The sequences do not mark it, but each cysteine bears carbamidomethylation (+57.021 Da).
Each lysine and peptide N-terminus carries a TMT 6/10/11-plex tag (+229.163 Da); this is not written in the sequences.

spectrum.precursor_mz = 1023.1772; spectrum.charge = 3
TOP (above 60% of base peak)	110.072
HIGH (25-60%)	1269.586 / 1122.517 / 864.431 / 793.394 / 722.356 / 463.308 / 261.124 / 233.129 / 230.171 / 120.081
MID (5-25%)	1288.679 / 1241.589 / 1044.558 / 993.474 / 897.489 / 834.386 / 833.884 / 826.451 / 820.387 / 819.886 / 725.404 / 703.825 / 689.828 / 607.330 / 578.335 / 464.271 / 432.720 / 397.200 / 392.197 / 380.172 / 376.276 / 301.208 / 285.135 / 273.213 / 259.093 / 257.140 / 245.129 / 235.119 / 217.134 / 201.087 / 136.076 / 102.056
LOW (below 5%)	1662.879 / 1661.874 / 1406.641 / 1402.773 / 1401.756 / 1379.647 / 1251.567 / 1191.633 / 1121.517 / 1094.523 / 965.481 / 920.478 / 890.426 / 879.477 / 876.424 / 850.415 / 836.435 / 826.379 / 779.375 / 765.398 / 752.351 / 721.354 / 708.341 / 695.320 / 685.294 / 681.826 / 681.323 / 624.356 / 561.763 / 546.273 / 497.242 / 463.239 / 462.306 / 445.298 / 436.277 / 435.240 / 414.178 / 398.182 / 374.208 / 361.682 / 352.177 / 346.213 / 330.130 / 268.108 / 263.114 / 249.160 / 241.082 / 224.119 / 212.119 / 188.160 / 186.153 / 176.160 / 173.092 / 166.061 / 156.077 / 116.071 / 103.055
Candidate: AYE[+14.0157]DAAEEFHPYIPFFATFDSK 90%
PTMs: methylation on E3 | Formula: C141[13C]8H205N27[15N]2O41 | Monoisotopic mass: 3066.5057 Da | Bond coverage: 21 of 21 | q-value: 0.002 | Organism: Mus musculus | Neutral mass: 3066.510 Da | Order not fixed by the main ion series: none
Ion assignments:
- imm E, 102.056
- imm H, 110.072
- imm F, 120.081
- imm Y, 136.076
- int. AT, 173.092
- int. AE, 201.087
- int. PF-CO, 217.134
- intact tag, 230.171
- int. PY-CO, 233.129
- int. HP, 235.119
- int. E[+14.0157]D-H2O, 241.082
- int. PF, 245.129
- int. FH-CO, 257.140
- int. E[+14.0157]D, 259.093
- int. PY, 261.124
- a1, 273.213
- int. FH, 285.135
- b1, 301.208
- int. E[+14.0157]DA, 330.130
- int. PYI, 374.208
- y1, 376.276
- int. PFF, 392.197
- int. HPY, 398.182
- int. EFH, 414.178
- a2, 436.277
- y2-H2O, 445.298
- y2, 463.308
- b2, 464.271
- y3, 578.335
- b3, 607.330
- b10++, 703.825
- b4, 722.356
- y4, 725.404
- b11++, 752.351
- a5, 765.398
- b5, 793.394
- y5, 826.451
- b12++, 833.884
- b12++ isotope, 834.386
- a6, 836.435
- b6, 864.431
- y6-H2O, 879.477
- b13++, 890.426
- y6, 897.489
- a7, 965.481
- b7, 993.474
- y7, 1044.558
- a8, 1094.523
- b8, 1122.517
- y8, 1191.633
- a9, 1241.589
- b9-H2O, 1251.567
- b9, 1269.586
- y9, 1288.679
- y10, 1401.756
- b10, 1406.641
- y12, 1661.874
- y12 isotope, 1662.879

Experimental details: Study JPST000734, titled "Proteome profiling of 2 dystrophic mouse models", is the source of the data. Sample origin: Mus musculus. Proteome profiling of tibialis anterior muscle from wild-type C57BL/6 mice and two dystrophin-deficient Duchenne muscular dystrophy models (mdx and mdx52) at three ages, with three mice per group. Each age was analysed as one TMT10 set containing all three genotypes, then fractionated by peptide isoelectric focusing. Conditions of this sample: strain: C57BL/6 background; material: tibialis anterior muscle; health: mixed: healthy and Duchenne muscular dystrophy models; time: 16 weeks of age; multiplexed genotypes: wild type, mdx, mdx52 (3 mice each); fraction: IEF fraction 34. Enzyme used for proteolysis: trypsin. Instrument: Q Exactive; fragmentation: HCD.